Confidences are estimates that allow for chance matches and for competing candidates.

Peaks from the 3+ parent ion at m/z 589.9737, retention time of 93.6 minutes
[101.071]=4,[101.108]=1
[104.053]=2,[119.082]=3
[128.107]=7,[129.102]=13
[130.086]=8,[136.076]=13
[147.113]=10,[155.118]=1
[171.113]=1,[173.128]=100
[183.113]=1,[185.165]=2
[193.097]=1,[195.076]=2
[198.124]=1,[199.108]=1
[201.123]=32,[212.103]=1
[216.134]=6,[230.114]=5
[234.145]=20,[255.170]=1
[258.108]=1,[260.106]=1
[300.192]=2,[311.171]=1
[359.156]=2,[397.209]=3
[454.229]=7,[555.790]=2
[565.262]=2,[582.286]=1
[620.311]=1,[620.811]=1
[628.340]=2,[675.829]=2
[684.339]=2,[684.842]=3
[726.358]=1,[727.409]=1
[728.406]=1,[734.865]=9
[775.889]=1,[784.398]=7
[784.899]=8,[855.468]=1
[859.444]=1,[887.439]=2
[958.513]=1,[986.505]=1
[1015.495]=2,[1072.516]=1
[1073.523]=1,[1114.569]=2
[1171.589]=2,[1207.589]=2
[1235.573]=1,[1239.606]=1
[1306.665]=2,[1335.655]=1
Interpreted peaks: y1+ (147.113); y2+ (234.145); y3+ (397.209); y3++ (199.108); y4+ (454.229); y5+ (582.286); y9++ (555.790); y10+ (1239.606); y10++ (620.311); y11++ (684.339); y12++ (734.865); y13++ (784.398); b2+ (201.123); b3+ (300.192); y1-H2O+ (129.102); y1-NH3+ (130.086); y2-H2O+ (216.134); y5-NH3+ (565.262); y11-NH3++ (675.829); y12-NH3++ (726.358); y13-NH3++ (775.889); b2-H2O+ (183.113); a2+ (173.128); internal-TQ-H2O (212.103); internal-TQ (230.114); internal-QE (258.108); internal-QM (260.106); internal-TQE (359.156); immonium Q (101.071); immonium K (101.108); immonium M (104.053); immonium Y (136.076); y10++ M+1 (620.811); y11++ M+1 (684.842); y13++ M+1 (784.899)
Putative peptide: SLVTQELRQMQGYSK
Confidence: very high, 99%
Formula: C75H126N22O25S
Error: +0.4 ppm
Matched intensity: 86%
Cleavages seen: 10 of 14
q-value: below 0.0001
Protein match: Myosin XVB (Myo15b, I7HPW8)
Residues whose order the peaks leave open: S1-L2, L7-M10

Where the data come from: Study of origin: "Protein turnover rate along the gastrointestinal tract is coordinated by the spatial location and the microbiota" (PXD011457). Species sampled: Mus musculus. Sample details: fraction: SAX fraction pH 11. Digested with trypsin. How were the ions fragmented? By HCD.